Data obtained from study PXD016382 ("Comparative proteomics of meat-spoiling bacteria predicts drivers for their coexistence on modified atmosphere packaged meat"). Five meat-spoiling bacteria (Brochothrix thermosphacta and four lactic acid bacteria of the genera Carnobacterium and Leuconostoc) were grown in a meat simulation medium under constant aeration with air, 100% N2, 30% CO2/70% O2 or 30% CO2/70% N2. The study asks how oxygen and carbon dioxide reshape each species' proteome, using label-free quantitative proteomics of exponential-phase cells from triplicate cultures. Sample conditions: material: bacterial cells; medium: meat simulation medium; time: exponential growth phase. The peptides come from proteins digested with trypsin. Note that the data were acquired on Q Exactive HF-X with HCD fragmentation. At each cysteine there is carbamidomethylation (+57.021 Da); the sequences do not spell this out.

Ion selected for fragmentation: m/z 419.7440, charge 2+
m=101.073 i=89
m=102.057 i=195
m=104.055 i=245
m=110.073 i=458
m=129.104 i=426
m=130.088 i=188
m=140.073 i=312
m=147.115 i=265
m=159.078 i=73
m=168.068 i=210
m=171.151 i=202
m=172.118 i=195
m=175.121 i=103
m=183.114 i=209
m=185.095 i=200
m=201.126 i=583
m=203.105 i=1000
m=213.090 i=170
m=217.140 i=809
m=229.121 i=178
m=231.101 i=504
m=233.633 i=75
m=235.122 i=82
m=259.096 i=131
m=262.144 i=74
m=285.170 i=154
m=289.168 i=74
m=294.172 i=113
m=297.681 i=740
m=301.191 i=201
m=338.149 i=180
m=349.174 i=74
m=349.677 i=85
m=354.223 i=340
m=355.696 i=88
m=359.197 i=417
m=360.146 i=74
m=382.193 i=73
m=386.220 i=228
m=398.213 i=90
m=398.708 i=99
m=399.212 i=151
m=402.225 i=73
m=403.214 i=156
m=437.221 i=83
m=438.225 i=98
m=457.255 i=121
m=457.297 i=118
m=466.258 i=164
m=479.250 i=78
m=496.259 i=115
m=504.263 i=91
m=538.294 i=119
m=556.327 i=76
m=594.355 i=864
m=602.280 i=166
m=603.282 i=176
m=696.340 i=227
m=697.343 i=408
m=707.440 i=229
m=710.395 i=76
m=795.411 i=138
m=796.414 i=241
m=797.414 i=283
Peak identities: 104.06: Imm-M | 110.07: Imm-H | 129.10: y1-18 | 130.09: y1-17 | 147.12: y1 | 217.14: a2 | 289.17: y5-17^2 | 297.68: y5^2 | 301.19: y3 | 354.22: y6^2 | 382.19: b3 | 457.30: y4 | 538.29: b4 | 594.36: y5 | 707.44: y6
Candidate peptides: {"MLHRPGK": 0.98}
Modifications: none; Chemical formula: C36H63N13O8S; Precursor mass error: +10.9 ppm; Protein: Arginine deiminase (arcA, A0AAW8RAT9); Taxon: Carnobacterium divergens; Neutral mass: 837.473 Da; Order not shown by the fragments: P5-G6